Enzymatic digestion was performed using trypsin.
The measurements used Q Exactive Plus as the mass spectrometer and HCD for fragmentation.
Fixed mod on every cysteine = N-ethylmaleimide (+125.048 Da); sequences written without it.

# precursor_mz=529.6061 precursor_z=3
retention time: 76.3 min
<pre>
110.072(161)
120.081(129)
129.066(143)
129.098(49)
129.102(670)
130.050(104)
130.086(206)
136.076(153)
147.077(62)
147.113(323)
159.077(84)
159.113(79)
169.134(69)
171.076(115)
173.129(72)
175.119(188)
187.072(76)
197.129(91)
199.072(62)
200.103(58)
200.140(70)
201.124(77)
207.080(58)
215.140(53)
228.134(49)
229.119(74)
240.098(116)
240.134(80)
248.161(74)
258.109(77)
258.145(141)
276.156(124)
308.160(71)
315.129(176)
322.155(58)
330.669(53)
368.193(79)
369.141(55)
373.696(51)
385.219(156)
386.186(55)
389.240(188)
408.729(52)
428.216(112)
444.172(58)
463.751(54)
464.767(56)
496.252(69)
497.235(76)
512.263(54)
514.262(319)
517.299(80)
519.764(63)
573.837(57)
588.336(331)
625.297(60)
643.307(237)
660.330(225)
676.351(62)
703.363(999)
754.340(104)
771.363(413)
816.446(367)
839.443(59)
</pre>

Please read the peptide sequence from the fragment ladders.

From precursor m/z 529.6061 and charge 3+, the neutral mass comes to 1585.796 Da.

y series, reading in from the C-terminus, initial value water plus a proton (19.018):
y1 147.113: +128.095 = K
y2 276.156: +129.043 = E
y3 389.240: +113.084 = L/I
y4 517.299: +128.059 = Q
y5 588.336: +71.037 = A
y6 703.363: +115.027 = D
y7 816.446: +113.083 = L/I
From the final y ion to the full peptide (MH+): 770.36 = residues left unassigned

b series, N-terminal end first, starting from the mass of a proton (1.007):
b2 200.140: +199.133 = a gap consistent with A + K
b4 385.219: +185.079 = a gap consistent with A + N, or G + Q
b5 514.262: +129.043 = E
b6 643.307: +129.045 = E
b7 771.363: +128.056 = Q

That gives {199.133}{185.079}EEQLDAQLEK; these steps do not settle the rest. Any L could be I.

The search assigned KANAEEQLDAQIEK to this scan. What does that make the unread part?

199.133 = KA (calculated 199.132)
185.079 = NA (calculated 185.080)
The peptide's calculated mass is 1585.795 Da.

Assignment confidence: 0.99
What each peak is:
703.363 → y6
129.102 → y1-H2O
771.363 → b7
816.446 → y7
588.336 → y5
147.113 → y1
514.262 → b5
643.307 → b6
130.086 → y1-NH3
389.240 → y3
315.129 → internal NAE
385.219 → b4
258.145 → y2-H2O
276.156 → y2
240.098 → internal EQ-H2O
428.216 → internal QLDA
754.340 → b7-NH3
159.077 → internal DA-CO
517.299 → y4
368.193 → b4-NH3
258.109 → internal EQ
201.124 → internal LD-CO
187.072 → internal DA
497.235 → b5-NH3
229.119 → internal LD
200.140 → b2
496.252 → b5-H2O
625.297 → b6-H2O
444.172 → internal NAEE
322.155 → b6^2+
200.103 → internal AQ
386.186 → b7^2+
463.751 → y8-H2O^2+
408.729 → y7^2+